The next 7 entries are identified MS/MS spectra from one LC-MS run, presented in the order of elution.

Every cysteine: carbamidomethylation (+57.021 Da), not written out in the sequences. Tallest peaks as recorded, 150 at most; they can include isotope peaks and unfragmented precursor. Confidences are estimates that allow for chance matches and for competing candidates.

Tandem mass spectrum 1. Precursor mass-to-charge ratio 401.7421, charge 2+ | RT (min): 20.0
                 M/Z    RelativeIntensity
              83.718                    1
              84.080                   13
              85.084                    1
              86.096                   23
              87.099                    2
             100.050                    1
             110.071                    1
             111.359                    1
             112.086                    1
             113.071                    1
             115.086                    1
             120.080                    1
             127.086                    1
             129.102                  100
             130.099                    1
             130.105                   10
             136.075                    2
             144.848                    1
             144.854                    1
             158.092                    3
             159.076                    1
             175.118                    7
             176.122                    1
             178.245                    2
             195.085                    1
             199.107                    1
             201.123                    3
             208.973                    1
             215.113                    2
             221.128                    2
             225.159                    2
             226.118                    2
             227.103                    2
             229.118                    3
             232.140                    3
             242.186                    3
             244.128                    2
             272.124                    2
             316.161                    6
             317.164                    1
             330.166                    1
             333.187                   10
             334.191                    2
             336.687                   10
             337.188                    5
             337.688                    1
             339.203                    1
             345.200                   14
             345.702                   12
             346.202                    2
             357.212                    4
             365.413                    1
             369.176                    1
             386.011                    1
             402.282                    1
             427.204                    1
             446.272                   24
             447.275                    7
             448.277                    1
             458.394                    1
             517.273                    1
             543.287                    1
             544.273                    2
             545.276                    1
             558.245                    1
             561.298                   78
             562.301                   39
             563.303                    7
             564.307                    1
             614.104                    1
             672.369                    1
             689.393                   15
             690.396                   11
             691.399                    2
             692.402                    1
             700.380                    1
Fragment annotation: 84.080 = K-NH3 immonium; 85.084 = K-NH3 immonium iso1; 86.096 = L/I immonium; 87.099 = L/I immonium iso1; 112.086 = R-NH3 immonium; 158.092 = y1-NH3; 159.076 = TG internal; 175.118 = y1; 176.122 = y1 iso1; 201.123 = DI-CO internal; 215.113 = y2-NH3; 225.159 = b2-NH3; 229.118 = DI internal; 232.140 = y2; 242.186 = b2; 244.128 = KD internal; 316.161 = y3-NH3; 317.164 = y3-NH3 iso1; 330.166 = DIT internal; 333.187 = y3; 334.191 = y3 iso1; 336.687 = y6-NH3(2+); 337.188 = y6-NH3(2+) iso1; 337.688 = y6-NH3(2+) iso2; 339.203 = b3-H2O; 345.200 = y6(2+); 345.702 = y6(2+) iso1; 346.202 = y6(2+) iso2; 357.212 = b3; 446.272 = y4; 447.275 = y4 iso1; 448.277 = y4 iso2; 543.287 = y5-H2O; 544.273 = y5-NH3; 545.276 = y5-NH3 iso1; 561.298 = y5; 562.301 = y5 iso1; 563.303 = y5 iso2; 564.307 = y5 iso3; 672.369 = y6-NH3; 689.393 = y6; 690.396 = y6 iso1; 691.399 = y6 iso2; 692.402 = y6 iso3
Top candidate: IKDITGR
Confidence: secure
Could also be: none
PTMs: none
Intensity explained: 70%
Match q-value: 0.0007
Order not fixed by the main ion series: none

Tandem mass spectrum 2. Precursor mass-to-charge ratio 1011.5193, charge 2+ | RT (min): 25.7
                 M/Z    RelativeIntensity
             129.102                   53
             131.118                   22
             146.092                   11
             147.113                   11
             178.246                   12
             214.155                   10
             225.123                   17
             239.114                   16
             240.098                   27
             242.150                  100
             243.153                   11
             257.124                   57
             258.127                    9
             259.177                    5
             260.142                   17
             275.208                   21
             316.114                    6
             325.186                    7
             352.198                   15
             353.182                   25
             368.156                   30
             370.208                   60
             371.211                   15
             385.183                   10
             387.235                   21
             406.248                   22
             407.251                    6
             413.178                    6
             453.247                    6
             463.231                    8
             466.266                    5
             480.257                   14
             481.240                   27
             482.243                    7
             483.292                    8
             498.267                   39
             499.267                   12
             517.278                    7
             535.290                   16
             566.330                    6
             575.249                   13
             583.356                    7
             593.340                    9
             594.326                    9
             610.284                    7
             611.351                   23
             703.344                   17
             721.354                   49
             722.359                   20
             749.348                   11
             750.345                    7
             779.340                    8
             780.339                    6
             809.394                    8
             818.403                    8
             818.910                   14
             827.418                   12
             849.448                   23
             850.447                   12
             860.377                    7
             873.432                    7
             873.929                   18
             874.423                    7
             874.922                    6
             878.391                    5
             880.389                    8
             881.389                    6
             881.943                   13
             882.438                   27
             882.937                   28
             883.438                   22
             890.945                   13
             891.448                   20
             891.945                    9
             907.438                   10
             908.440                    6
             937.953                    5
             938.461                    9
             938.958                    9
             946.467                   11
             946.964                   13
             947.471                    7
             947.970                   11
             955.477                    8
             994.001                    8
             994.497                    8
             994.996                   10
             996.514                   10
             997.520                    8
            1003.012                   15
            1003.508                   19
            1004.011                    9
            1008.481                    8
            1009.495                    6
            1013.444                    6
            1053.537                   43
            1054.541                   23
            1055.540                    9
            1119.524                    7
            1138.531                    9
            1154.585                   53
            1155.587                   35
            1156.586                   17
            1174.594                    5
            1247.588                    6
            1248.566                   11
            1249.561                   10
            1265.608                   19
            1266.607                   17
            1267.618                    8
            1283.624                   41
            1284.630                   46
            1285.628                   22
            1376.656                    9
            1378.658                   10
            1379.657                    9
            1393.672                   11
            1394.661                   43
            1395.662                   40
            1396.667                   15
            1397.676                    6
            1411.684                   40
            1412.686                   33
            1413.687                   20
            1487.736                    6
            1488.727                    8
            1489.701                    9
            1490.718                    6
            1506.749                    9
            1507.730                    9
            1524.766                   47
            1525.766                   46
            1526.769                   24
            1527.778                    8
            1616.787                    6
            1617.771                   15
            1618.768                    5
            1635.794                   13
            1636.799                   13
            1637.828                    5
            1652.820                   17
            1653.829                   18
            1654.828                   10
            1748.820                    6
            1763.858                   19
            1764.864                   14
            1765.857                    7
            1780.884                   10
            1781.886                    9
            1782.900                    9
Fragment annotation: 129.102 = y1-H2O; 147.113 = y1; 214.155 = a2; 225.123 = b2-NH3; 242.150 = b2; 243.153 = b2 iso1; 257.124 = QQ internal; 258.127 = QQ internal iso1; 260.142 = MK internal; 275.208 = y2; 316.114 = GEE internal; 352.198 = b3-H2O; 353.182 = b3-NH3; 370.208 = b3; 371.211 = b3 iso1; 385.183 = QQQ internal; 406.248 = y3; 407.251 = y3 iso1; 480.257 = b4-H2O; 481.240 = b4-NH3; 482.243 = b4-NH3 iso1; 498.267 = b4; 499.267 = b4 iso1; 517.278 = y4-H2O; 535.290 = y4; 583.356 = a5; 593.340 = b5-H2O; 594.326 = b5-NH3; 611.351 = b5; 703.344 = y6-H2O; 721.354 = y6; 722.359 = y6 iso1; 818.403 = y14-NH3(2+); 818.910 = y14-NH3(2+) iso1; 849.448 = y7; 850.447 = y7 iso1; 881.943 = y15-H2O(2+); 882.438 = y15-NH3(2+); 882.937 = y15-NH3(2+) iso1; 883.438 = y15-NH3(2+) iso2; 890.945 = y15(2+); 891.448 = y15(2+) iso1; 891.945 = y15(2+) iso2; 938.461 = b16(2+); 938.958 = b16(2+) iso1; 946.467 = y16-NH3(2+); 946.964 = y16-NH3(2+) iso1; 947.471 = y16-NH3(2+) iso2; 947.970 = y16-NH3(2+) iso3; 996.514 = y8; 997.520 = y8 iso1; 1003.012 = prec-NH3(2+); 1003.508 = prec-NH3(2+) iso1; 1004.011 = prec-NH3(2+) iso2; 1053.537 = y9; 1054.541 = y9 iso1; 1055.540 = y9 iso2; 1154.585 = y10; 1155.587 = y10 iso1; 1156.586 = y10 iso2; 1265.608 = y11-H2O; 1266.607 = y11-H2O iso1; 1267.618 = y11-H2O iso2; 1283.624 = y11; 1284.630 = y11 iso1; 1285.628 = y11 iso2; 1393.672 = y12-H2O; 1394.661 = y12-NH3; 1395.662 = y12-NH3 iso1; 1396.667 = y12-NH3 iso2; 1397.676 = y12-NH3 iso3; 1411.684 = y12; 1412.686 = y12 iso1; 1413.687 = y12 iso2; 1487.736 = b13; 1488.727 = b13 iso1; 1506.749 = y13-H2O; 1507.730 = y13-NH3; 1524.766 = y13; 1525.766 = y13 iso1; 1526.769 = y13 iso2; 1527.778 = y13 iso3; 1616.787 = b14; 1635.794 = y14-NH3; 1636.799 = y14-NH3 iso1; 1652.820 = y14; 1653.829 = y14 iso1; 1654.828 = y14 iso2; 1763.858 = y15-NH3; 1764.864 = y15-NH3 iso1; 1765.857 = y15-NH3 iso2; 1780.884 = y15; 1781.886 = y15 iso1; 1782.900 = y15 iso2
Top candidate: LQQQLQETGFKGEEMKK
Confidence: secure
Could also be: none
PTMs: none
Intensity explained: 78%
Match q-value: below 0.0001
Order not fixed by the main ion series: L1-Q2, G12-E13

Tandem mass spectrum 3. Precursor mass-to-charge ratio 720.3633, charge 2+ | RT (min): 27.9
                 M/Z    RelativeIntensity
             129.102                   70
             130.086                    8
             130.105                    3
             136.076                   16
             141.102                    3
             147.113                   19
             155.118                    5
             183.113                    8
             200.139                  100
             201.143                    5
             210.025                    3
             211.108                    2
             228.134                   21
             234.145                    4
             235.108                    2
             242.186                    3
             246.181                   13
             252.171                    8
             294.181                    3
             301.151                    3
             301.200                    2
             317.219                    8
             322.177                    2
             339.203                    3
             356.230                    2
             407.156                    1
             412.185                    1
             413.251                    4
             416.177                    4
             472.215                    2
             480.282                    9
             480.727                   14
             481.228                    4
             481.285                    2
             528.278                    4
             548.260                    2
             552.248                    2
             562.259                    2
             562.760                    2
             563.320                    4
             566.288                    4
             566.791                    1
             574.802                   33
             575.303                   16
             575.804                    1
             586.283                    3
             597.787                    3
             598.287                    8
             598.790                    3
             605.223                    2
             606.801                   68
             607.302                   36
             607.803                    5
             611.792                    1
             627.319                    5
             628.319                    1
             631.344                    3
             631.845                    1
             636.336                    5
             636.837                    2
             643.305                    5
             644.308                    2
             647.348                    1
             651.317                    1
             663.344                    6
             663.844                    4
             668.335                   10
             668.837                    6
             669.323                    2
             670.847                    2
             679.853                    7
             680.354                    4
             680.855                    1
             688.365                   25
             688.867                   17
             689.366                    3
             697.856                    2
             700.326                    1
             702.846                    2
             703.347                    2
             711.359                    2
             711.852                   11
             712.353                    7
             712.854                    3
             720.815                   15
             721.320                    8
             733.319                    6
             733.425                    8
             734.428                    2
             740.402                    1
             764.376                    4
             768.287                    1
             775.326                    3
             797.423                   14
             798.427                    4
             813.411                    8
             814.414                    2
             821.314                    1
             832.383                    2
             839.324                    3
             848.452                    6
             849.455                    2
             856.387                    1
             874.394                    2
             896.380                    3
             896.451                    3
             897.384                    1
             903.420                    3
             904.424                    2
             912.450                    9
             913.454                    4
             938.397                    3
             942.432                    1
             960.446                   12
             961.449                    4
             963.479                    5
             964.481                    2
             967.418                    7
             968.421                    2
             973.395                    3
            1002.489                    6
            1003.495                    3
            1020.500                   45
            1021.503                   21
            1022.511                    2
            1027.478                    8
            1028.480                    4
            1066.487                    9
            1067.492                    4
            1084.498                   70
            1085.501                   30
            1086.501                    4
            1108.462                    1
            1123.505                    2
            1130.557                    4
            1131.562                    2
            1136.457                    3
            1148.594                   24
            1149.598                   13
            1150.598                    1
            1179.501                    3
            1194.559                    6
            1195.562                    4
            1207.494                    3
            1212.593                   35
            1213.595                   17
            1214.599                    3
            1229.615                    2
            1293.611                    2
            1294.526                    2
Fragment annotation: 129.102 = y1-H2O; 130.086 = y1-NH3; 130.105 = y1-H2O iso1; 136.076 = Y immonium; 147.113 = y1; 200.139 = a2; 201.143 = a2 iso1; 211.108 = b2-NH3; 228.134 = b2; 235.108 = YA internal; 242.186 = IK internal; 246.181 = y2; 301.151 = KGD internal; 317.219 = y3; 339.203 = b3-NH3; 356.230 = b3; 413.251 = b4; 416.177 = KGDD internal; 472.215 = b9-NH3(2+); 480.282 = y4; 480.727 = b9(2+); 481.228 = b9(2+) iso1; 481.285 = y4 iso1; 528.278 = b5; 562.259 = b10(2+); 562.760 = b10(2+) iso1; 563.320 = y5-CH4SO; 574.802 = y11-CH4SO(2+); 575.303 = y11-CH4SO(2+) iso1; 575.804 = y11-CH4SO(2+) iso2; 598.287 = y11-NH3(2+); 598.790 = y11-NH3(2+) iso1; 606.801 = y11(2+); 607.302 = y11(2+) iso1; 607.803 = y11(2+) iso2; 627.319 = y5; 628.319 = y5 iso1; 631.344 = y12-CH4SO(2+); 631.845 = y12-CH4SO(2+) iso1; 643.305 = b6; 644.308 = b6 iso1; 663.344 = y12(2+); 663.844 = y12(2+) iso1; 688.365 = prec-CH4SO(2+); 688.867 = prec-CH4SO(2+) iso1; 689.366 = prec-CH4SO(2+) iso2; 700.326 = b7; 711.359 = prec-H2O(2+); 711.852 = prec-NH3(2+); 712.353 = prec-NH3(2+) iso1; 712.854 = prec-NH3(2+) iso2; 733.425 = y7-CH4SO; 734.428 = y7-CH4SO iso1; 740.402 = y6; 797.423 = y7; 798.427 = y7 iso1; 813.411 = b8; 814.414 = b8 iso1; 848.452 = y8-CH4SO; 849.455 = y8-CH4SO iso1; 896.451 = b9-CH4SO; 912.450 = y8; 913.454 = y8 iso1; 942.432 = b9-H2O; 960.446 = b9; 961.449 = b9 iso1; 963.479 = y9-CH4SO; 964.481 = y9-CH4SO iso1; 1020.500 = y10-CH4SO; 1021.503 = y10-CH4SO iso1; 1022.511 = y10-CH4SO iso2; 1027.478 = y9; 1028.480 = y9 iso1; 1066.487 = y10-H2O; 1067.492 = y10-H2O iso1; 1084.498 = y10; 1085.501 = y10 iso1; 1086.501 = y10 iso2; 1123.505 = b10; 1148.594 = y11-CH4SO; 1149.598 = y11-CH4SO iso1; 1150.598 = y11-CH4SO iso2; 1212.593 = y11; 1213.595 = y11 iso1; 1214.599 = y11 iso2; 1229.615 = b12-CH4SO; 1293.611 = b12
Top candidate: NIKGDDGLM[+15.9949]YAVK
Confidence: secure
Could also be: none
PTMs: oxidation on M9
Intensity explained: 82%
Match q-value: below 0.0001
Order not fixed by the main ion series: none

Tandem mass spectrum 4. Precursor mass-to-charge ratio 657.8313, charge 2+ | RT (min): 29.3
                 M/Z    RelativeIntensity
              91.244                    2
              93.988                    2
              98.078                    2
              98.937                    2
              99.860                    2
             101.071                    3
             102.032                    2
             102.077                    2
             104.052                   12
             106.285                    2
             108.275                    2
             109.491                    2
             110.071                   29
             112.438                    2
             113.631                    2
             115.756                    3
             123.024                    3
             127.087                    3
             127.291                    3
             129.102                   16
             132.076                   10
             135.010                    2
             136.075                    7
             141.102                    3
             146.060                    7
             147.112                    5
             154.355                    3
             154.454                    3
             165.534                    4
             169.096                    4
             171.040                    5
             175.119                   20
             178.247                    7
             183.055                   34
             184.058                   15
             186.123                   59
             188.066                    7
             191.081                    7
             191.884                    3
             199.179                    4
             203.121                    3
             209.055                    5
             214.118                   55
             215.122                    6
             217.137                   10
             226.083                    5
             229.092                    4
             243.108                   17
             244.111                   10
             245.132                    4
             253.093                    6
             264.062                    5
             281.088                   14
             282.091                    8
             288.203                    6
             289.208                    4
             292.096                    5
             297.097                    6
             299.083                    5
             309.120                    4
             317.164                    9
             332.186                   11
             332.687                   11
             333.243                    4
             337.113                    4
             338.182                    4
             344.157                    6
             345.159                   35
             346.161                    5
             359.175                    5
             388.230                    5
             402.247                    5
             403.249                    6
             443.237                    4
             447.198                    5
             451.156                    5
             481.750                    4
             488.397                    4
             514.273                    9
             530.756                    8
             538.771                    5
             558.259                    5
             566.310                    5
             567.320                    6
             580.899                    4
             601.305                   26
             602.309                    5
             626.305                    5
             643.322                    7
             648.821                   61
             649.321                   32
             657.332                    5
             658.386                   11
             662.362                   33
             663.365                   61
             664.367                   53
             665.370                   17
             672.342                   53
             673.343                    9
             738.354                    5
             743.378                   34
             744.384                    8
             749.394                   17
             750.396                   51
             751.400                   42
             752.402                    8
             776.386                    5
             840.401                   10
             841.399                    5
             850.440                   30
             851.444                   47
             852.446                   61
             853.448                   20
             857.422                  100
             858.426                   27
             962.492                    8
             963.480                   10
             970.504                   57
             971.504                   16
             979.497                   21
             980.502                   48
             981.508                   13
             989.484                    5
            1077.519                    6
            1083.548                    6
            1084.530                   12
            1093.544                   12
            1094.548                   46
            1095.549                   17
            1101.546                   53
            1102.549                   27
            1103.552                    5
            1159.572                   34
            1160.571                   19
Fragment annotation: 104.052 = M immonium; 175.119 = y1; 186.123 = a2; 214.118 = b2; 215.122 = b2 iso1; 217.137 = ML-CO internal; 243.108 = ANG internal; 245.132 = ML internal; 317.164 = a3; 344.157 = NAAS internal; 345.159 = b3; 346.161 = b3 iso1; 359.175 = MLN internal; 443.237 = y4; 514.273 = y5; 601.305 = y6; 602.309 = y6 iso1; 643.322 = b6; 648.821 = prec-H2O(2+); 649.321 = prec-H2O(2+) iso1; 672.342 = y7; 673.343 = y7 iso1; 743.378 = y8; 744.384 = y8 iso1; 840.401 = y9-NH3; 841.399 = y9-NH3 iso1; 857.422 = y9; 858.426 = y9 iso1; 970.504 = y10; 971.504 = y10 iso1; 1101.546 = y11; 1102.549 = y11 iso1; 1103.552 = y11 iso2
Top candidate: NVMLNAASANGPR
Confidence: secure
Could also be: none
PTMs: none
Intensity explained: 41%
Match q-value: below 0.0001
Order not fixed by the main ion series: N1-V2, N10-P12

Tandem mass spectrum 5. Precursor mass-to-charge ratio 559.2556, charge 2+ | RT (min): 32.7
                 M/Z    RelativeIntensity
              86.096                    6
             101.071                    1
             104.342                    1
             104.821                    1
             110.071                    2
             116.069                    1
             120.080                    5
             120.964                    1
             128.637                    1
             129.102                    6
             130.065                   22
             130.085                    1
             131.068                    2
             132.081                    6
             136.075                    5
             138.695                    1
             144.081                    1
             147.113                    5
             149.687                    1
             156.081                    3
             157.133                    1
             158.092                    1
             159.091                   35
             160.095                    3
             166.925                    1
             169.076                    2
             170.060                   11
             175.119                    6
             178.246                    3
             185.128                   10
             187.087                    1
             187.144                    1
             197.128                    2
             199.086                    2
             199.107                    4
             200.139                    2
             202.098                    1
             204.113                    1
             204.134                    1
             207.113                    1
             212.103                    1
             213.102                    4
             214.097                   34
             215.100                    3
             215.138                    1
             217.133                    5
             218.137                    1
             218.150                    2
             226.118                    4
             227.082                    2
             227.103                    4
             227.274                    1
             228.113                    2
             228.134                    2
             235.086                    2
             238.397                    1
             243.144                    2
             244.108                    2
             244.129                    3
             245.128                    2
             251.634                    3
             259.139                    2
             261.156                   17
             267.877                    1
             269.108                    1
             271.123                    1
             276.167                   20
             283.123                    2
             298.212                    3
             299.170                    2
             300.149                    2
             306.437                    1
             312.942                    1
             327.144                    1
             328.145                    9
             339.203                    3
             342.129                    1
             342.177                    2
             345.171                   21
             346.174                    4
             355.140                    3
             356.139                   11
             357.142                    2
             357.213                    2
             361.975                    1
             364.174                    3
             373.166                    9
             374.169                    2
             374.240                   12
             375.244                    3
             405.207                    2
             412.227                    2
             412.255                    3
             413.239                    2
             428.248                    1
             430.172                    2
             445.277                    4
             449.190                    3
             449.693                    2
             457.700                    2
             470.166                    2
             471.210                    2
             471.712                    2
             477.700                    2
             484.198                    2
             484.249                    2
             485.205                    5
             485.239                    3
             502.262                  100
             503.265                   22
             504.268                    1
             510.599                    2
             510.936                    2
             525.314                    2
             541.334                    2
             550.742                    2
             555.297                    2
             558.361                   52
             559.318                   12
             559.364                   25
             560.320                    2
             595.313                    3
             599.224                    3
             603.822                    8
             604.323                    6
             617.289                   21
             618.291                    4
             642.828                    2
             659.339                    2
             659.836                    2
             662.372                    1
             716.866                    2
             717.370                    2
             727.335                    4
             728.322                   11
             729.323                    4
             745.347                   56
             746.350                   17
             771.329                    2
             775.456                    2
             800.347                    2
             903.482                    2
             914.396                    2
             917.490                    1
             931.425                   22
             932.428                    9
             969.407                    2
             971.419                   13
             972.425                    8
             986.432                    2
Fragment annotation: 101.071 = Q immonium; 158.092 = y1-NH3; 159.091 = W immonium; 160.095 = W immonium iso1; 175.119 = y1; 199.107 = PE-CO internal; 227.103 = PE internal; 251.634 = y4(2+); 259.139 = y2-NH3; 276.167 = y2; 342.129 = DPE internal; 345.171 = a2; 346.174 = a2 iso1; 364.174 = y6-H2O(2+); 373.166 = b2; 374.169 = b2 iso1; 405.207 = y3; 430.172 = WQD internal; 457.700 = y7-NH3(2+); 484.198 = b3-NH3; 484.249 = y4-H2O; 485.239 = y4-NH3; 502.262 = y4; 503.265 = y4 iso1; 504.268 = y4 iso2; 550.742 = prec-NH3(2+); 599.224 = b4-NH3; 617.289 = y5; 618.291 = y5 iso1; 727.335 = y6-H2O; 728.322 = y6-NH3; 729.323 = y6-NH3 iso1; 745.347 = y6; 746.350 = y6 iso1; 914.396 = y7-NH3; 931.425 = y7; 932.428 = y7 iso1
Top candidate: WWQDPETR
Confidence: secure
Could also be: none
PTMs: none
Intensity explained: 47%
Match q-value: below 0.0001
Order not fixed by the main ion series: none

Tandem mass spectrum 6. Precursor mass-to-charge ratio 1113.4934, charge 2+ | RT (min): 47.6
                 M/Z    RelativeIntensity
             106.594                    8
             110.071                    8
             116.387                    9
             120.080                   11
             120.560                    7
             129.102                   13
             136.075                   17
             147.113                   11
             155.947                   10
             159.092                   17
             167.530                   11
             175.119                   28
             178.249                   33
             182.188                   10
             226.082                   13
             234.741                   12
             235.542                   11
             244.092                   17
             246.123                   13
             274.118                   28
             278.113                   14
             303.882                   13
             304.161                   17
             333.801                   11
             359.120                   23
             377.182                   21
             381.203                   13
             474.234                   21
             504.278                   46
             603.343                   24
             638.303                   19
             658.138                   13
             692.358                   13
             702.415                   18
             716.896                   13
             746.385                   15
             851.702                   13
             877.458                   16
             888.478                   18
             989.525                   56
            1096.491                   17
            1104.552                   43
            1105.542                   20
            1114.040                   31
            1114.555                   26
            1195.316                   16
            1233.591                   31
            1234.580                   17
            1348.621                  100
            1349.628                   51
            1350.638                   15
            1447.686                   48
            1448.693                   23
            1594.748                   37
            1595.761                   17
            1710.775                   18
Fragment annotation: 120.080 = F immonium; 159.092 = W immonium; 175.119 = y1; 226.082 = NE-H2O internal; 244.092 = NE internal; 246.123 = a2; 274.118 = b2; 304.161 = y2; 359.120 = NED internal; 504.278 = y4; 603.343 = y5; 702.415 = y6; 888.478 = y8; 989.525 = y9; 1104.552 = y10; 1233.591 = y11; 1348.621 = y12; 1349.628 = y12 iso1; 1350.638 = y12 iso2; 1447.686 = y13; 1448.693 = y13 iso1; 1594.748 = y14; 1595.761 = y14 iso1
Top candidate: SWNEDFVDEDTGEVVSIER
Confidence: secure
Could also be: none
PTMs: none
Intensity explained: 58%
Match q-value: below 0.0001
Order not fixed by the main ion series: S1-W2, N3-D5, G12-E13, S16-I17

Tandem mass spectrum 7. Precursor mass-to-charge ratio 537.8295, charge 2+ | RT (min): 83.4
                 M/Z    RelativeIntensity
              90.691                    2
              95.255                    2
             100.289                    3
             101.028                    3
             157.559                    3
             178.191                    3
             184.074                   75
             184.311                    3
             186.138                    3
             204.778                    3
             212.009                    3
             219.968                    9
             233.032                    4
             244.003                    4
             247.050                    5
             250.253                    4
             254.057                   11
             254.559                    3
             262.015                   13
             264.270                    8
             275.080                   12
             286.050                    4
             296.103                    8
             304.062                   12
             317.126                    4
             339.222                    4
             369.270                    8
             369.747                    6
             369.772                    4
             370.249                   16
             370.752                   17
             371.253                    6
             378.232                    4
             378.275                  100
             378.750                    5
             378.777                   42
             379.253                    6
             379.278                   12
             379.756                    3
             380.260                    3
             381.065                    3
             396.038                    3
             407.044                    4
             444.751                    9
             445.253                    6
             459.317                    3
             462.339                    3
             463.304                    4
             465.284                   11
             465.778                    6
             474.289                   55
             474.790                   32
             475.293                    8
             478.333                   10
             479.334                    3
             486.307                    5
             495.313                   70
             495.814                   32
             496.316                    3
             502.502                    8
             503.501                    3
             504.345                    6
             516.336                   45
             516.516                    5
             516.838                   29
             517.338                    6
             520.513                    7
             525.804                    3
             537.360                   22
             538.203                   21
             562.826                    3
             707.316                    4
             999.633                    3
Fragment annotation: 459.317 = y3; 516.336 = y4; 517.338 = y4 iso1
Top candidate: FQLGIGRRK
Confidence: probable
Could also be: none
PTMs: none
Intensity explained: 6%
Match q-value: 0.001
Order not fixed by the main ion series: F1-I5, R7-K9

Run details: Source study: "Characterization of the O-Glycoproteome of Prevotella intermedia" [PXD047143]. The origin of the sample is Prevotella intermedia ATCC 25611 = DSM 20706. Recorded for this sample: strain: ATCC 25611. Proteolysis: trypsin. Recorded on Orbitrap Fusion Lumos.